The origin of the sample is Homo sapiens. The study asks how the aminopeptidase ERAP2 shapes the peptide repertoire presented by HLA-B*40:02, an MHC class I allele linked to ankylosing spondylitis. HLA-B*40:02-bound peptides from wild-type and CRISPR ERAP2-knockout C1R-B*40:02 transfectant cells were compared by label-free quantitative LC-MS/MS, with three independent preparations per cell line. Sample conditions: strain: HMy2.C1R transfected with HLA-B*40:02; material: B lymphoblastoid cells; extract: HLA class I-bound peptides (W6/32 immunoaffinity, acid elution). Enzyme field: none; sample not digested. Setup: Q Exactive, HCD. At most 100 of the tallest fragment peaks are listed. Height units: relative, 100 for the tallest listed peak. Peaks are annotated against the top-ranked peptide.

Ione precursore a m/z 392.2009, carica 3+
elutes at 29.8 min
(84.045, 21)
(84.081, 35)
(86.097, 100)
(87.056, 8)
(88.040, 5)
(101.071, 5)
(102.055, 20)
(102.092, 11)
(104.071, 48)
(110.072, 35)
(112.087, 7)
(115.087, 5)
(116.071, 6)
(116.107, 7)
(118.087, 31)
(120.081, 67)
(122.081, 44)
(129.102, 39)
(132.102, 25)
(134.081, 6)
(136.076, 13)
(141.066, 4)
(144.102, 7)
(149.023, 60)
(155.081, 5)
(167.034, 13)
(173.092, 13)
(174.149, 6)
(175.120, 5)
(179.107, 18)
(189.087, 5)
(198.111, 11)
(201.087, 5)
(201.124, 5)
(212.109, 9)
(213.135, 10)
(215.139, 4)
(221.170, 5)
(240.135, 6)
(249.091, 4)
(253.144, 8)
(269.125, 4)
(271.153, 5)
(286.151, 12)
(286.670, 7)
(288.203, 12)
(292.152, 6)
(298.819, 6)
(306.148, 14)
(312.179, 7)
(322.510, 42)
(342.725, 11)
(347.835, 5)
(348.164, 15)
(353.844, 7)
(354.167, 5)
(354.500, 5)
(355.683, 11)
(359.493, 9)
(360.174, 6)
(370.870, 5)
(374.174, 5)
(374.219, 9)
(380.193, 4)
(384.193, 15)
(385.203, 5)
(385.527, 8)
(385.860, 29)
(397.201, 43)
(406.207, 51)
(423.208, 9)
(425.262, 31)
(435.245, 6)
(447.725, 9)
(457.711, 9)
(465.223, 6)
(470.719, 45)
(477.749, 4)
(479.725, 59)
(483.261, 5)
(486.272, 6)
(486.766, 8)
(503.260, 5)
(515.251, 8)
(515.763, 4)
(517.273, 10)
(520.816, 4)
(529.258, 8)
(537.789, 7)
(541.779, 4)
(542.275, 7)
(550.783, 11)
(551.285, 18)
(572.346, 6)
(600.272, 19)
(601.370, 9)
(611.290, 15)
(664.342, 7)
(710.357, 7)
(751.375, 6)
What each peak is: y1 118.087, b2 286.151, b5 611.290, b5++ 306.148, b6 710.357, b6++ 355.683, b7++ 406.207, b8++ 479.725, b9++ 529.258, b2-NH3 269.125, b7-H2O++ 397.201, b8-H2O++ 470.719, precursor-CH4SO+++ 370.870, imm. E-H2O 84.045, imm. E 102.055, imm. H 110.072, imm. R-NH3 112.087
Hits:
  RETSHVTM[Oxidation]VV (confidence 0.99)
PTMs: oxidation on M8 | Theoretical neutral mass: 1173.5812 Da | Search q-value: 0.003 | Protein: E3 ubiquitin-protein transferase MAEA (MAEA, Q7L5Y9) | Taxon: Homo sapiens | Neutral mass: 1173.581 Da